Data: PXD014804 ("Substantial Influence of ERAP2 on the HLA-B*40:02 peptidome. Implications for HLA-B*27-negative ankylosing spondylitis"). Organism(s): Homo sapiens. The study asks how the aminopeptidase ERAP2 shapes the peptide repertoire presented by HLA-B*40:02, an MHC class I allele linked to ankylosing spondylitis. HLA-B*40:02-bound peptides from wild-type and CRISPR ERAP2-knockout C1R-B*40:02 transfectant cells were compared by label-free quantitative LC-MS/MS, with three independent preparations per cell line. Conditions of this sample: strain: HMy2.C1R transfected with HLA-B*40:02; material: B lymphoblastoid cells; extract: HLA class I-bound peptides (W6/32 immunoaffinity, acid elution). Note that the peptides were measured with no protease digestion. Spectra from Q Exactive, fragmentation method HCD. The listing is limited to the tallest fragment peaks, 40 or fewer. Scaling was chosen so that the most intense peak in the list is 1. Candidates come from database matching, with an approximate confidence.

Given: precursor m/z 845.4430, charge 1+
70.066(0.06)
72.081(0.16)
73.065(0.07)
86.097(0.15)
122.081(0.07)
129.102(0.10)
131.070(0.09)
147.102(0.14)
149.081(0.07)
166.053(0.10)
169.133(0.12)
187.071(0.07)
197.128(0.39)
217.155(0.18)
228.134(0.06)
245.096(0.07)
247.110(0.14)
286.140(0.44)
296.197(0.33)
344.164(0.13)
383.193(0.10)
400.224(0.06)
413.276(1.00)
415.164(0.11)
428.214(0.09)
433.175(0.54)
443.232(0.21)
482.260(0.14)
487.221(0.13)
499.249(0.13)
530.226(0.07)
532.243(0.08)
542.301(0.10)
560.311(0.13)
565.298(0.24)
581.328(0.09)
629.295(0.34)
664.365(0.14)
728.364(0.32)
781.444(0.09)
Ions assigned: 217.155: y2 | 413.276: y4 | 560.311: y5 | 187.071: b2 | 286.140: b3 | 433.175: b4 | 530.226: b5 | 629.295: b6 | 728.364: b7 | 415.164: b4-18 | 565.298: b6-64 | 664.365: b7-64 | 781.444: prec-64 | 169.133: int PV-28 | 197.128: int PV | 245.096: int M[Oxidation]P | 247.110: int VM[Oxidation] | 296.197: int PVV | 344.164: int VM[Oxidation]P | 443.232: int VM[Oxidation]PV | 70.066: immonium P | 72.081: immonium V
Peptide candidates: {"GEVM[Oxidation]PVVV": "99%"}
PTMs: oxidation on M4
Formula: C37H64N8O12S
Monoisotopic mass: 844.4364 Da
Cleavages seen: 6 of 7
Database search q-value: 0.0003
Source protein: U11/U12 small nuclear ribonucleoprotein 25 kDa protein (SNRNP25, Q9BV90)
Protein positions: 50-57
Organism: Homo sapiens
Measured neutral mass: 844.436 Da